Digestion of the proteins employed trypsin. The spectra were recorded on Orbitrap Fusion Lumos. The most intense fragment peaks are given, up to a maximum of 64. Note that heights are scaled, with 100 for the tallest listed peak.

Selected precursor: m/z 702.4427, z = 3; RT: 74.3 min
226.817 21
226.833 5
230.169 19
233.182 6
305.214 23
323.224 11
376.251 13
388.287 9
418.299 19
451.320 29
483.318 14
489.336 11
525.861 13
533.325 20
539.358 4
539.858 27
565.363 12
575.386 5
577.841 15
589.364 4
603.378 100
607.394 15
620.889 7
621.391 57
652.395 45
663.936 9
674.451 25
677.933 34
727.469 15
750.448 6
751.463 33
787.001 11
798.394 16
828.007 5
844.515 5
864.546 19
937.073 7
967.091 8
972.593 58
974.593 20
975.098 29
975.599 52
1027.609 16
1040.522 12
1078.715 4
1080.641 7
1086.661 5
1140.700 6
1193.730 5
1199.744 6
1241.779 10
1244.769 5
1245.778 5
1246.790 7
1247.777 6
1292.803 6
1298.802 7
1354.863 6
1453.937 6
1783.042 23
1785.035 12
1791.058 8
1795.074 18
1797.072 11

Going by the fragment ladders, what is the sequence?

Neutral mass 2104.306 Da (precursor m/z 702.4427, 3+).

We read the y series from the C-terminus, starting from water plus a proton (19.018):
y1 451.320: +432.302 = K(+304.21)
y2 565.363: +114.043 = N
y3 652.395: +87.032 = S
y4 751.463: +99.068 = V
y5 864.546: +113.083 = L/I
y6 1027.609: +163.063 = Y
y7 1140.700: +113.091 = L/I
From the final y ion to the whole peptide (MH+): 964.61 = an unresolved gap

b series, N-terminal end first, starting from the mass of a proton (1.007):
b1 418.299: +417.292 = L/I with the terminal +304.21
b2 533.325: +115.026 = D
b4 1078.715: +545.390 = possibly K(+304.21) + L/I (order not shown)
b5 1241.779: +163.064 = Y
b6 1354.863: +113.084 = L/I
b7 1453.937: +99.074 = V
Last b ion to MH+ minus water: 633.37 = an unresolved gap

From b 533.325, y 1140.700 and the neutral mass: 432.30 = K(+304.21)

We match the spectrum to (tmtpro)-LDK(tmtpro)LYIVSNK(tmtpro), calculated mass 2104.308 Da. The masses do not tell L from I, so that choice is not read from the ladders.

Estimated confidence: 99%
Peak labels: 305.21 is whole tag, 418.30 is b1, 451.32 is y1, 483.32 is b3^2, 533.33 is b2, 539.86 is b4^2, 565.36 is y2, 621.39 is b5^2, 652.40 is y3, 677.93 is b6^2, 727.47 is b7^2, 751.46 is y4, 787.00 is y8^2, 828.01 is b9^2, 844.52 is y9^2, 864.55 is y5, 1027.61 is y6, 1078.72 is b4, 1140.70 is y7, 1241.78 is b5, 1354.86 is b6, 1453.94 is b7